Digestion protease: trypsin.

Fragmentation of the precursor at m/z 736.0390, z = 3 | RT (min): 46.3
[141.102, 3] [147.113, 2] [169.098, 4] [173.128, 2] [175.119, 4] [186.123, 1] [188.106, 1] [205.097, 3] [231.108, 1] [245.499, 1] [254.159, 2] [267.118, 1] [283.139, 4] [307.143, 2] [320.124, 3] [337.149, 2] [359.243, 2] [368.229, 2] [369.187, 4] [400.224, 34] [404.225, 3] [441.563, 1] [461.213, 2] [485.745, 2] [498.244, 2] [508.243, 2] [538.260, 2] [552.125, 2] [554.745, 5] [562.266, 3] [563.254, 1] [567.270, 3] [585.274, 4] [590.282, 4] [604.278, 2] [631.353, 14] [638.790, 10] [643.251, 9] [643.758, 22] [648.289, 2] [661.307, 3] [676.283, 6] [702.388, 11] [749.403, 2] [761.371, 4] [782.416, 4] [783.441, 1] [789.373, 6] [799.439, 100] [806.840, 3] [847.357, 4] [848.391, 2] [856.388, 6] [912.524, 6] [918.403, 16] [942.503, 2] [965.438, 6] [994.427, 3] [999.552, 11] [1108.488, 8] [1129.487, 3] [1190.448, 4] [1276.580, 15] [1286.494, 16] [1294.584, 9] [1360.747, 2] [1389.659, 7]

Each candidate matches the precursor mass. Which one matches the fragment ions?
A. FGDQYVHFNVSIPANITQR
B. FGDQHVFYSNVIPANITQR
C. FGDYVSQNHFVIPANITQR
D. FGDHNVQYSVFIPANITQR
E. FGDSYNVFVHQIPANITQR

FGDQYVHFNVSIPANITQR, option A. b and y ions that find a matching peak: 14 for A, 11 for B, 10 for C, 10 for D and 10 for E.

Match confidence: secure, 99%
Peak assignments:
mz,ion
175.119,y1
404.225,y3
631.353,y5
702.388,y6
799.439,y7
400.224,y7²⁺
912.524,y8
999.552,y9
205.097,b2
320.124,b3
1108.488,b9
554.745,b9²⁺
604.278,b10²⁺
1294.584,b11
782.416,y7-NH3
1276.580,b11-H2O
638.790,b11-H2O²⁺
1389.659,b12-H2O
141.102,internal PA-CO
169.098,internal PA
283.139,internal PAN
498.244,internal VHFN